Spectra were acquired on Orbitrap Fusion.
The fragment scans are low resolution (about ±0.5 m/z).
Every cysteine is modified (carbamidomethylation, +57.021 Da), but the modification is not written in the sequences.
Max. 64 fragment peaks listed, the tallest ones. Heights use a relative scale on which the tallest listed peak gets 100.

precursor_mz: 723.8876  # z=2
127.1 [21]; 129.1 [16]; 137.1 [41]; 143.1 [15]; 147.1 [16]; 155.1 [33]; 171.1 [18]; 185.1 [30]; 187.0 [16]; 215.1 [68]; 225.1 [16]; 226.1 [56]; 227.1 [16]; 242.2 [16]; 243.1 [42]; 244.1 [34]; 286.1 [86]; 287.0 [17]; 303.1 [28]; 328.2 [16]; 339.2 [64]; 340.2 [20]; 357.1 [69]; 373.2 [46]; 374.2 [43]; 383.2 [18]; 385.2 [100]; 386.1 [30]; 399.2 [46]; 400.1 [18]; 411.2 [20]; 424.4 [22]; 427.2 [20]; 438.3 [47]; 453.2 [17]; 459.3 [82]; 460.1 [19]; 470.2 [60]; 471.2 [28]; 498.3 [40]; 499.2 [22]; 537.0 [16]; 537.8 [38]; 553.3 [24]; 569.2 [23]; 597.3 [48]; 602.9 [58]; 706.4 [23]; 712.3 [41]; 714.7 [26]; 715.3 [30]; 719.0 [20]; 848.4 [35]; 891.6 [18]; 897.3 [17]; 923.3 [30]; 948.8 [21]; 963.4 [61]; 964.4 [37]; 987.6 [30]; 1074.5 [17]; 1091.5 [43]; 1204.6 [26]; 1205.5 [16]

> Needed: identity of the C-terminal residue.
R (arginine).

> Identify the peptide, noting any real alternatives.
EILQDK(+8)DGLNQR(+10) 99%

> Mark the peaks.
{"185.1": "y1 +R(+10)", "427.2": "y3 +NQ", "597.3": "y5 +GL", "712.3": "y6 +D", "357.1": "y6++", "848.4": "y7 +K(+8)", "963.4": "y8 +D", "1091.5": "y9 +Q", "1204.6": "y10 +L", "602.9": "y10++", "243.1": "b2 +EI", "1074.5": "y9-NH3", "225.1": "b2-H2O", "215.1": "a2", "328.2": "a3", "714.7": "parent-H2O++", "964.4": "y8 isotope", "1205.5": "y10 isotope"}

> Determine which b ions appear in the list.
b2.

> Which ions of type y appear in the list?
y1, y3, y5, y6, y7, y8, y9 and y10.

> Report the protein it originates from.
Nucleolar protein 6 (NOL6, Q9H6R4), residues 187 to 198.